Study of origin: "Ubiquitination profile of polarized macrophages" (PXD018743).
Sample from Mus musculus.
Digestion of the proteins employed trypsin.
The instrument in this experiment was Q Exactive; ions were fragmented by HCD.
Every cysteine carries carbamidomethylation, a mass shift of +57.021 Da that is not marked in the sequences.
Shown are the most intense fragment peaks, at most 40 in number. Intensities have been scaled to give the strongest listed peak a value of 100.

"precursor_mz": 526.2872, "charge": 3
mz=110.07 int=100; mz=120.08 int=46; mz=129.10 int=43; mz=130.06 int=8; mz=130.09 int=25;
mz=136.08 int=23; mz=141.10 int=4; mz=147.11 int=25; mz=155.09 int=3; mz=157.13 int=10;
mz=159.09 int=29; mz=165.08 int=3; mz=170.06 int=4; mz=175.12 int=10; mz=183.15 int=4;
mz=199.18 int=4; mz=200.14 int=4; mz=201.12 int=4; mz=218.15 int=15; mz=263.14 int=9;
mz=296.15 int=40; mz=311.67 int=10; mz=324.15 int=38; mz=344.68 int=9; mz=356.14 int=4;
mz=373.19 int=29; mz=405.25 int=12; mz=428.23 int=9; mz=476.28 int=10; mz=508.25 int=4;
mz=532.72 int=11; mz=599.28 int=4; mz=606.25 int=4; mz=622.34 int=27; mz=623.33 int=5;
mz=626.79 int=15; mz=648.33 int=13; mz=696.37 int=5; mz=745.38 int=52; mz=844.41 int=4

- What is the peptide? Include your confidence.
  1) WQLPPPLPGDSK[GG]K | 99%

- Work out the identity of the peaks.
  * 129.10 = y1-H2O
* 130.09 = y1-NH3
* 147.11 = y1
* 159.09 = imm. W
* 373.19 = y6(2+)
* 405.25 = internal-LPPP
* 428.23 = b3
* 476.28 = y3
* 508.25 = b4-NH3
* 599.28 = internal-PGDSK[GG]
* 622.34 = b5
* 648.33 = y5
* 745.38 = y6

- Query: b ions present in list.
  b3 and b5.

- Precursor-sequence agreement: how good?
  Since the calculated m/z is 526.2876, the error works out to -0.7 ppm.

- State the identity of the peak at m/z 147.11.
  Identity of m/z 147.11: y1 - the last residue (K), charge 1+.